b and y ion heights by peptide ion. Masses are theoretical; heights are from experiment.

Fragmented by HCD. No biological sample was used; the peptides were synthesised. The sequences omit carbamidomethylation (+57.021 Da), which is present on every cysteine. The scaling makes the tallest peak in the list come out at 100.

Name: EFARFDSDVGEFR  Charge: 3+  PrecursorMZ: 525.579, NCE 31
175.119 7 y1
277.118 1 b2
304.164 3 y5 2+
322.187 30 y2
451.230 9 y3
508.251 100 y4
607.320 21 y5
614.291 3 y10 2+
649.810 18 y11 2+
722.347 6 y6
723.344 7 y12 2+
766.352 1 b6
809.379 4 y7
968.411 11 b8

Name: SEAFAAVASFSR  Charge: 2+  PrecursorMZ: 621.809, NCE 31
175.119 5 y1
217.082 99 b2
262.151 5 y2
288.119 100 b3
409.219 9 y3
435.187 12 b4
496.251 29 y4
506.225 9 b5
567.289 69 y5
577.262 8 b6
666.357 59 y6
676.330 3 b7
737.394 88 y7
808.431 89 y8
955.500 35 y9
1026.537 29 y10

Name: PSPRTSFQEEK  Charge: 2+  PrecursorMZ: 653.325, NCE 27
147.113 44 y1
185.092 22 b2
276.155 75 y2
405.198 18 y3
438.246 6 b4
451.230 16 b8 2+
515.751 31 b9 2+
533.257 3 y4
561.283 79 y9 2+
580.273 56 b10 2+
604.799 23 y10 2+
626.326 8 b6
767.357 4 y6
773.394 16 b7
868.405 9 y7
901.453 34 b8
1030.495 100 b9
1121.559 24 y9
1159.538 66 b10
1208.591 7 y10

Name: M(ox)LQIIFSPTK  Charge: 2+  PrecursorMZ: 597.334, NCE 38
147.113 18 y1
248.160 17 y2
261.127 31 b2
345.213 100 y3
389.185 51 b3
432.245 57 y4
502.269 8 b4
579.314 41 y5
692.398 37 y6
805.482 42 y7
933.540 23 y8
1046.625 8 y9

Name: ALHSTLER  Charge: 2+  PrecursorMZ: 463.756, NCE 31
175.119 15 y1
185.128 3 b2
322.187 18 b3
371.696 97 y6 2+
409.219 2 b4
417.246 4 y3
428.238 8 y7 2+
518.293 21 y4
605.325 100 y5
742.384 34 y6

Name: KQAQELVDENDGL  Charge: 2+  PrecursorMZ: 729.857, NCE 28
132.102 11 y1
189.123 22 y2
257.161 5 b2
304.150 14 y3
328.198 10 b3
349.695 2 b6 2+
399.229 2 b7 2+
418.193 18 y4
456.257 12 b4
456.743 3 b8 2+
521.264 3 b9 2+
547.236 4 y5
578.286 3 b10 2+
585.299 24 b5
635.799 14 b11 2+
662.263 18 y6
664.310 7 b12 2+
698.383 43 b6
761.331 10 y7
797.452 100 b7
874.415 5 y8
912.479 29 b8
1003.458 2 y9
1041.521 21 b9
1155.564 13 b10
1270.591 9 b11
1327.612 4 b12

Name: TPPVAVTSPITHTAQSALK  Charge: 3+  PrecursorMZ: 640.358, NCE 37
147.113 69 y1
199.108 100 b2
260.197 37 y2
296.160 40 b3
331.234 17 y3
395.229 13 b4
418.266 24 y4
428.238 17 y8 2+
466.266 12 b5
478.762 20 y9 2+
535.304 4 y10 2+
546.325 19 y5
565.334 12 b6
583.830 70 y11 2+
601.332 21 b12 2+
617.362 57 y6
627.346 37 y12 2+
677.870 31 y13 2+
687.375 6 b14 2+
718.409 95 y7
727.404 19 y14 2+
753.414 7 b8
762.923 53 y15 2+
812.457 14 y16 2+
850.467 3 b9
855.468 72 y8
860.983 16 y17 2+
909.510 5 y18 2+
956.516 69 y9
963.551 9 b10
1069.600 15 y10
1166.653 99 y11
1253.685 46 y12
1354.733 49 y13
1453.801 10 y14
1524.838 14 y15

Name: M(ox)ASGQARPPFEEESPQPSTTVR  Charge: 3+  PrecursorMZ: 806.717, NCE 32
175.119 10 y1
219.080 39 b2
274.187 2 y2
306.112 6 b3
330.687 8 y6 2+
359.669 2 b7 2+
375.235 3 y3
408.195 1 b8 2+
443.243 13 y8 2+
476.283 4 y4
486.759 2 y9 2+
491.192 3 b5
530.256 1 b10 2+
563.315 7 y5
594.777 2 b11 2+
659.298 4 b12 2+
660.367 100 y6
718.330 17 b7
723.820 1 b13 2+
788.426 11 y7
802.384 2 y14 2+
850.910 14 y15 2+
885.479 75 y8
928.961 7 y16 2+
964.479 17 y17 2+
972.511 27 y9
1028.508 8 y18 2+
1057.019 38 y19 2+
1059.504 2 b10
1100.535 59 y20 2+
1101.553 41 y10
1136.054 15 y21 2+
1188.547 4 b11
1230.596 8 y11
1317.589 2 b12
1359.639 4 y12
1446.632 4 b13
1533.664 5 b14
1700.813 6 y15

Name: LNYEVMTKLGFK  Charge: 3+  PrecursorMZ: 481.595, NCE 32
147.113 23 y1
228.134 49 b2
294.181 11 y2
296.694 1 y5 2+
347.218 7 y6 2+
351.203 31 y3
391.198 4 b3
412.739 21 y7 2+
462.273 40 y8 2+
464.287 46 y4
520.240 2 b4
526.794 15 y9 2+
592.382 25 y5
608.326 35 y10 2+
619.309 2 b5
648.836 4 b11 2+
665.347 17 y11 2+
693.429 75 y6
824.470 100 y7
923.538 76 y8
1052.581 40 y9

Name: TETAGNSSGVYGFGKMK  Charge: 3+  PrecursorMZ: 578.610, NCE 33
147.113 48 y1
231.098 84 b2
278.153 20 y2
332.145 14 b3
406.248 5 y3
415.715 18 y7 2+
463.270 32 y4
537.276 15 y10 2+
580.792 6 y11 2+
610.338 23 y5
637.814 11 y12 2+
666.324 44 y13 2+
667.360 95 y6
701.843 23 y14 2+
752.367 30 y15 2+
830.423 100 y7
929.491 13 y8
986.513 46 y9
1073.545 36 y10
1160.577 21 y11
1274.620 5 y12
1331.641 11 y13

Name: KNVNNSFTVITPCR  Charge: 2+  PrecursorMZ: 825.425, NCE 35
175.119 36 y1
243.145 28 b2
342.214 30 b3
432.202 100 y3
456.257 9 b4
533.250 78 y4
570.299 6 b5
646.334 54 y5
657.331 5 b6
745.403 45 y6
804.400 5 b7
846.450 69 y7
905.448 3 b8
993.519 59 y8
1004.516 8 b9
1080.551 65 y9
1117.600 4 b10
1194.594 43 y10
1218.648 3 b11
1308.636 55 y11
1407.705 24 y12
1521.748 8 y13

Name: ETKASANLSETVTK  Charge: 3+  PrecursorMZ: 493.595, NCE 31
147.113 11 y1
231.098 2 b2
248.160 35 y2
332.679 3 y6 2+
347.229 10 y3
389.221 3 y7 2+
448.277 30 y4
517.262 2 b5
577.319 50 y5
588.299 4 b6
624.843 2 y12 2+
664.351 100 y6
702.342 20 b7
777.435 16 y7
815.426 2 b8
891.478 3 y8

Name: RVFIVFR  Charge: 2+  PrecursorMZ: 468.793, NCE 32
175.119 100 y1
256.177 4 b2
308.202 1 b5 2+
322.187 9 y2
403.245 14 b3
421.256 11 y3
516.329 47 b4
534.340 15 y4
615.398 73 b5
681.408 58 y5
762.466 37 b6
780.477 54 y6